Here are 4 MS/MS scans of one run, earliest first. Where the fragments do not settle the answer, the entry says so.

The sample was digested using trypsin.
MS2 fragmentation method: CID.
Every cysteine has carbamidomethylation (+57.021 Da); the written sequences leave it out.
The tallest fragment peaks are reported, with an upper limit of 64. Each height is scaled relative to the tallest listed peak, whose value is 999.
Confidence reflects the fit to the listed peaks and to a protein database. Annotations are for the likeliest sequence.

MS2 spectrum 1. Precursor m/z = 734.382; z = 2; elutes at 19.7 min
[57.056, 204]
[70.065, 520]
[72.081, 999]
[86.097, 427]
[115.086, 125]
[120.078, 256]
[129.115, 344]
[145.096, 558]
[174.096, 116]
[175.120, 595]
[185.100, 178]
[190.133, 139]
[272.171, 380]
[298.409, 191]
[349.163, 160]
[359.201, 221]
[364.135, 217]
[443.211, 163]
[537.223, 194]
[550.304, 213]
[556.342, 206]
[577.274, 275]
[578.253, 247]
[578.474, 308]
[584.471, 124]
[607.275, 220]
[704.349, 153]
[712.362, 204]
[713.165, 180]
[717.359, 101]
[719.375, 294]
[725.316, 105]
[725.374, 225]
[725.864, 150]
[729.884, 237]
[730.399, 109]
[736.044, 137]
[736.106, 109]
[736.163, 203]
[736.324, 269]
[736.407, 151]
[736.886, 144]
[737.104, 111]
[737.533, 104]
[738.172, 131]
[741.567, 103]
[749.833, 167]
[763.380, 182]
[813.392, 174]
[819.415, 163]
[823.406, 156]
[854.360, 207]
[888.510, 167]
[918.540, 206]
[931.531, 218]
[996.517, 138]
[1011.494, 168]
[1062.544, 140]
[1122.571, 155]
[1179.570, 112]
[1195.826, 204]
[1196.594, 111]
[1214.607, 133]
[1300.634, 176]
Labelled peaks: none made
Top candidate: unidentified
Neutral mass: 1466.749 Da

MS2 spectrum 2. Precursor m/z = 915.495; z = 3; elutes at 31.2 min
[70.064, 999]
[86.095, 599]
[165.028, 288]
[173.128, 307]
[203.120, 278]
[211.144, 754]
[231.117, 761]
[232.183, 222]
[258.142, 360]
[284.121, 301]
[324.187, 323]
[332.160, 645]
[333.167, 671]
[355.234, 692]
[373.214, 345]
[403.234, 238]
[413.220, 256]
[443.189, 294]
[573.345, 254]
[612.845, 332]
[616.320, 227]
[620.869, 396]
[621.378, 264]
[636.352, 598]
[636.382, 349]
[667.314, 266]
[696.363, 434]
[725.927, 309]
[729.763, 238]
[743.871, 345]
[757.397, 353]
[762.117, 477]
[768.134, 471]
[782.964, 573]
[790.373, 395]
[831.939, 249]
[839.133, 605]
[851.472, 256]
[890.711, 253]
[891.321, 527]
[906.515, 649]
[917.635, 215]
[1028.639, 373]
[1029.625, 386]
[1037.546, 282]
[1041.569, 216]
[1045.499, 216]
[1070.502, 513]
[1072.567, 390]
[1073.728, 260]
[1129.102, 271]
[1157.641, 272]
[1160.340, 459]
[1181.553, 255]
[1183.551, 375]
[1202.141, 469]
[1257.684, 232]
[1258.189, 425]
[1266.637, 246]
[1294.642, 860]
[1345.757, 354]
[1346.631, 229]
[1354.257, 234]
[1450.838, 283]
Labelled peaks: none made
Top candidate: no confident match
Neutral mass: 2743.463 Da

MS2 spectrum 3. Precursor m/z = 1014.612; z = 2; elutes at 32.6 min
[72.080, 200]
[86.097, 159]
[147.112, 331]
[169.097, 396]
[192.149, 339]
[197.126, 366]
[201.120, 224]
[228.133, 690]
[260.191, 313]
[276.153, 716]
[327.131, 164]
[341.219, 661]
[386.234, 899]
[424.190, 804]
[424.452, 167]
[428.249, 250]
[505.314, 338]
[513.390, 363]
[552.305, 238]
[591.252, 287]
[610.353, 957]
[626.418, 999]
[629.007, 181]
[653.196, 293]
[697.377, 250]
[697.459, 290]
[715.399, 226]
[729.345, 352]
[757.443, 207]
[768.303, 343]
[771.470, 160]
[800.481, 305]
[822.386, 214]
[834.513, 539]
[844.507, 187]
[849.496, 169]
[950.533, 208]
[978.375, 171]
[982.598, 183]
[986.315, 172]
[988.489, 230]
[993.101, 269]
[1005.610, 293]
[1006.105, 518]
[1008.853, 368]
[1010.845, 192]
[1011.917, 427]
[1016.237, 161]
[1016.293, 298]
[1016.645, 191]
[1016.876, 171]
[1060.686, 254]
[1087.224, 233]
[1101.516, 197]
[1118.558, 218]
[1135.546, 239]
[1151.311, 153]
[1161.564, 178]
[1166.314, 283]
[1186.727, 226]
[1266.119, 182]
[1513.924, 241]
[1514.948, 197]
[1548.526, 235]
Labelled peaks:
mz,ion
147.112,y1
626.418,y6
697.459,y7
834.513,y8
1060.686,y10
1513.924,y15
844.507,y17++
228.133,b2
341.219,b3
428.249,b4
715.399,b7
849.496,b17++
610.353,b6-H2O
697.377,b7-H2O
950.533,b10-H2O
1005.610,prec-H2O++
1006.105,prec-NH3++
72.080,V immonium
86.097,L/I immonium
Top candidate: [Carbamyl]-ALLSSLSGPVLLHAPVVALK
Confidence: 90%
Molecular formula: C94H162N24O25
Bond coverage: 11 of 19
Source protein: L-amino-acid oxidase (IL4I1, A0A5F5PJ15)
Neutral mass: 2027.209 Da

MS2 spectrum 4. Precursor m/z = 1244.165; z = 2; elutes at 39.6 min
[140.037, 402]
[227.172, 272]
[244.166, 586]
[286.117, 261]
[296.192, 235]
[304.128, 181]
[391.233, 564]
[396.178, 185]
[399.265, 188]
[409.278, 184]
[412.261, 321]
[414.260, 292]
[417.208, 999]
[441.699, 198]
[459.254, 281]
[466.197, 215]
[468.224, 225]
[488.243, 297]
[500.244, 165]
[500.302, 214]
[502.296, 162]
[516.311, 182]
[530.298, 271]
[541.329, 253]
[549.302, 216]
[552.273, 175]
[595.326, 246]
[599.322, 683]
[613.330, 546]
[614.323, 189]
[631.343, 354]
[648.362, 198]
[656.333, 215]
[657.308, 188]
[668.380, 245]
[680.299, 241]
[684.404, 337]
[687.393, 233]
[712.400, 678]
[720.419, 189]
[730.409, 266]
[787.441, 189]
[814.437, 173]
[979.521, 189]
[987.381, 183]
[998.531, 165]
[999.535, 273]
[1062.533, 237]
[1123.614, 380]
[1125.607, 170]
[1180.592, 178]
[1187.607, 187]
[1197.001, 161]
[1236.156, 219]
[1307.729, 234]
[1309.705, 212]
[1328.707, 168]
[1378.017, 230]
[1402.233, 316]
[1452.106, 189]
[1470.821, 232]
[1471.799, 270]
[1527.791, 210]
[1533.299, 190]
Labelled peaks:
mz,ion
244.166,y2
391.233,y3
549.302,y5
648.362,y6
1123.614,y10
1307.729,y12
1470.821,y13
304.128,b3
417.208,b4
530.298,b5
631.343,b6
730.409,b7
787.441,b8
286.117,b3-H2O
613.330,b6-H2O
712.400,b7-H2O
998.531,b11-H2O
999.535,b11-H2O isotope
Top candidate: ATMILTVGGTAYAIYQLAVASFPK selected as M+1
Confidence: 70%
Neutral mass: 2486.315 Da (M+1 peak)